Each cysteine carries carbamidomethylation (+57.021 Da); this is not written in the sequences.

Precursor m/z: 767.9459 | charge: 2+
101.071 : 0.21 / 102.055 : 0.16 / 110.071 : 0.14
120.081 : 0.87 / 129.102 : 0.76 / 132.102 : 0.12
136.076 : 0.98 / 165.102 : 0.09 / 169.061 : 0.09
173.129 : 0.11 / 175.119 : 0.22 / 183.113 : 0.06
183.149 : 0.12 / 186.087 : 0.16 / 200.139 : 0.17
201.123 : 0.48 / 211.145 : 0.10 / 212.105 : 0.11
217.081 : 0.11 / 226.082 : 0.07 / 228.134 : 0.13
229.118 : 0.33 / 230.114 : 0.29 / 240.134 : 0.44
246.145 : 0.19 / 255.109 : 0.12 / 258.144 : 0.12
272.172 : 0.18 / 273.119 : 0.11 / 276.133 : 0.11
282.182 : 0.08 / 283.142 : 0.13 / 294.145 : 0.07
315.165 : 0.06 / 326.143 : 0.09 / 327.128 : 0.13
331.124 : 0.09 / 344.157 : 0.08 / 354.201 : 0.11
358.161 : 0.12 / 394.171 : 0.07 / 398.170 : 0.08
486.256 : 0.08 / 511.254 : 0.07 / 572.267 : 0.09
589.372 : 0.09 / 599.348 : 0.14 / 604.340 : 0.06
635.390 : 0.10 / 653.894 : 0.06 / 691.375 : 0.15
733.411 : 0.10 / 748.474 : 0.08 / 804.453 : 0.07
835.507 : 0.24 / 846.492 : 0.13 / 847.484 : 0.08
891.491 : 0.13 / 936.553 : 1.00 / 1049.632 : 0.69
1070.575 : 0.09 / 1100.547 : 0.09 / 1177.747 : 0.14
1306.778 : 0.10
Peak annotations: 102.06: imm. E; 136.08: imm. Y; 175.12: y1; 201.12: a2; 229.12: b2; 240.13: int. EK-H2O; 258.14: int. EK; 358.16: b3; 486.26: b4; 589.37: y10²⁺; 599.35: b5; 635.39: y5; 653.89: y11²⁺; 748.47: y6; 835.51: y7; 936.55: y8; 1049.63: y9; 1177.75: y10; 1306.78: y11
Assignment: DIEKITSLYALIR (confident, 99%)
Formula: C70H119N17O21; Backbone bonds with an ion: 8 of 12; From protein: Cell division control protein 53 (CDC53, Q12018); Species: Saccharomyces cerevisiae; Order taken from the database: D1-I2, Y9-I12

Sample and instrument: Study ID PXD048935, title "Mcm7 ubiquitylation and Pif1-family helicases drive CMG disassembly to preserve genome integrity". Species sampled: Saccharomyces cerevisiae. IgG bead immunoprecipitation from S-phase yeast extracts; SDS-PAGE on 4-12% Bis-Tris gels; each lane cut into 40 slices, trypsin digested (GeLC40); LC-MS/MS on Orbitrap Exploris 480; Scaffold analysis. Sample conditions: strain: W303 background; material: cell extract immunoprecipitate; time: mid S-phase; extract: IgG immunoprecipitation, gel lane cut into 40 slices. The peptides result from digestion with trypsin. MS instrument: Orbitrap Exploris 480.